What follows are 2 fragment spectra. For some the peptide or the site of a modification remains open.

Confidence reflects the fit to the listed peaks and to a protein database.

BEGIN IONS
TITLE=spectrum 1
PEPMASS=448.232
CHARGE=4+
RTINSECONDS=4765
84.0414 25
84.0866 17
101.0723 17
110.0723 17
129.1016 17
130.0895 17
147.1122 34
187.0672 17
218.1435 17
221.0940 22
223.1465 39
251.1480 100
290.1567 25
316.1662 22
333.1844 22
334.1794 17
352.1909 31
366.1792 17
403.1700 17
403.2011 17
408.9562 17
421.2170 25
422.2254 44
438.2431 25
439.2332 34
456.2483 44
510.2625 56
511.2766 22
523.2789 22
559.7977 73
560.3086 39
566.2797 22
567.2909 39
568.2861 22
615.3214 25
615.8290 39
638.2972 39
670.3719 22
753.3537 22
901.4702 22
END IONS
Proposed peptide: EEERIQAKNMLN[Deamidated]SVK (confidence 35%); or EEERIQAKN[Deamidated]MLNSVK (confidence 20%); or DSTKHNLVNLYAESAK (confidence 10%); or EEERIQAKNMLNSVK picked at isotope +1 (confidence 5%)
Neutral mass: 1788.899 Da
Annotation, assuming the first: y1 (147.1122) | y10++ (567.2909) | y13+++ (511.2766) | b10++ (615.3214) | y1-H2O (129.1016) | y1-NH3 (130.0895) | immonium Q (101.0723)

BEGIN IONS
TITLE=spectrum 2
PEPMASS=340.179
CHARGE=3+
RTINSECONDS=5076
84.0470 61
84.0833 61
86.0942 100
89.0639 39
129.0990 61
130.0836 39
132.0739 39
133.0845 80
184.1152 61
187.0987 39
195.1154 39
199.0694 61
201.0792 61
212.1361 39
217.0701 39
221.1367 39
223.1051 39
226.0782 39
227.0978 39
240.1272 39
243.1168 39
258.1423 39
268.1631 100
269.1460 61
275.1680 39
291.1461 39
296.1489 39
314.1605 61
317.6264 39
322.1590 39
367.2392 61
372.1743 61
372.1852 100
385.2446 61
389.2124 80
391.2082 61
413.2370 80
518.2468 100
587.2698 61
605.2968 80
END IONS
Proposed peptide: EAIVSENQK picked at isotope +1 (confidence 99%)
Monoisotopic mass: 1016.5138 Da | Neutral mass: 1017.515 Da (M+1 peak)
Annotation: y2 (275.1680) | y3 (389.2124) | y3++ (195.1154) | y4 (518.2468) | y5 (605.2968) | b2 (201.0792) | b3 (314.1605) | b4 (413.2370) | y1-H2O (129.0990) | y1-NH3 (130.0836) | y2-NH3 (258.1423) | y3-NH3 (372.1852) | y5-H2O (587.2698) | b3-H2O (296.1489) | a4 (385.2446) | immonium L/I (86.0942)

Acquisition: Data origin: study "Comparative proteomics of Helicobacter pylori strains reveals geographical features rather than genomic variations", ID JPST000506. Sample details: organism: Helicobacter pylori. Cleaved with trypsin.